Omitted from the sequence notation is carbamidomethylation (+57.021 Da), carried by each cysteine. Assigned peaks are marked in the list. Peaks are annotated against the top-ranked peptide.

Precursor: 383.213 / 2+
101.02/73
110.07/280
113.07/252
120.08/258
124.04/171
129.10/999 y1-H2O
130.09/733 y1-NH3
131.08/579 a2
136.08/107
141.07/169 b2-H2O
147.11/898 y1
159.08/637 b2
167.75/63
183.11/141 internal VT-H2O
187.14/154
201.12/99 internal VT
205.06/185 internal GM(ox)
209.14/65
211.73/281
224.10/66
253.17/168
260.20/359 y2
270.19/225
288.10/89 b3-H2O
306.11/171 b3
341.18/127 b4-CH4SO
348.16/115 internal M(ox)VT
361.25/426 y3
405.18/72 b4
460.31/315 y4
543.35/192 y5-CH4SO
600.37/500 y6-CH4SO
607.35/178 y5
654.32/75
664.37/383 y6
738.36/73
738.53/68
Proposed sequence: TGM(ox)VTLK, very strong
Molecular formula: C32H60N8O11S
Share of listed intensity explained: 76%
Protein match: DUF5666 domain-containing protein (H16_A2157, Q0K9R7)
Position in protein: 145-151
Observed mass: 764.411 Da

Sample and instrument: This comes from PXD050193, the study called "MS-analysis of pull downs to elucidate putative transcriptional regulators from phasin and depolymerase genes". Organism(s): Cupriavidus necator H16. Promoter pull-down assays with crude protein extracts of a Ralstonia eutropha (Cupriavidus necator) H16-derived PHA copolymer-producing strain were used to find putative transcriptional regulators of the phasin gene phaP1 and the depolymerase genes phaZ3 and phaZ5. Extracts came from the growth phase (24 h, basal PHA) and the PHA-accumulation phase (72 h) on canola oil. Biotinylated promoter DNA on streptavidin magnetic beads pulled down proteins from French-press lysates. Eluates were separated by SDS-PAGE, then in-gel reduced, alkylated and trypsin-digested, and desalted on C18 StageTips. Analysis used a 50 cm C18 nanoLC column on a Q Exactive HF, DDA top10 HCD. Sample details: strain: Re2058/pCB113 (derived from H16); material: promoter pull-down eluate from crude protein extract; medium: mineral salts medium with canola oil and urea; treatment: promoter DNA pull-down. Proteins were digested with trypsin. Instrument: Q Exactive HF. Where isotope peaks gave a fragment's charge, it was converted to its singly charged m/z.